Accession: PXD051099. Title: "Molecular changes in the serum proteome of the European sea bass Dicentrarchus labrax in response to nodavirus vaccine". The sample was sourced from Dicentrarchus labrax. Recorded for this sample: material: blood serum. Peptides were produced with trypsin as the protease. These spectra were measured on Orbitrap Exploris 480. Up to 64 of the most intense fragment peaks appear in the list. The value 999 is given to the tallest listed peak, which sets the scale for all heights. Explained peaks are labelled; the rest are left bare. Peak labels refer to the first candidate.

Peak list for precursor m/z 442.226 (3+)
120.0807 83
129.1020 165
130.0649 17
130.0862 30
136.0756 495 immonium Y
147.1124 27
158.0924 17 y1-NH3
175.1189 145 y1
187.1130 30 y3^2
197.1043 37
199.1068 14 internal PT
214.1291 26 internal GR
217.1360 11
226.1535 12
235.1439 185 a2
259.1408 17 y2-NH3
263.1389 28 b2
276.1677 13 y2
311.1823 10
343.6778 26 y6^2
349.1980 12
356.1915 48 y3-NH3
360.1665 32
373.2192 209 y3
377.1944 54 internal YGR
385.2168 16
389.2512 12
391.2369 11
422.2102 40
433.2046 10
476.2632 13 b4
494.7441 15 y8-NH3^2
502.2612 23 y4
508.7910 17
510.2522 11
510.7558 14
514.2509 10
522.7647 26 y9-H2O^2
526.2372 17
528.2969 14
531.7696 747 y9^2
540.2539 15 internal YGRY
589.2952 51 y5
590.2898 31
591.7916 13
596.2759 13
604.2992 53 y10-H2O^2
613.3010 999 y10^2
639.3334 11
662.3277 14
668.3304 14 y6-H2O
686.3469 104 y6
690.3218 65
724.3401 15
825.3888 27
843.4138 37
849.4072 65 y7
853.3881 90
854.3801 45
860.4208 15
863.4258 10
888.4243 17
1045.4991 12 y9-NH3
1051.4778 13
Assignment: VYGRYPSEPTR
Confidence: very high
PTMs: none
Molecular formula: C59H89N17O18
Calculated mass: 1323.6571 Da
Bonds covered: 9 of 10
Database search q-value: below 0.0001
Species: Dicentrarchus labrax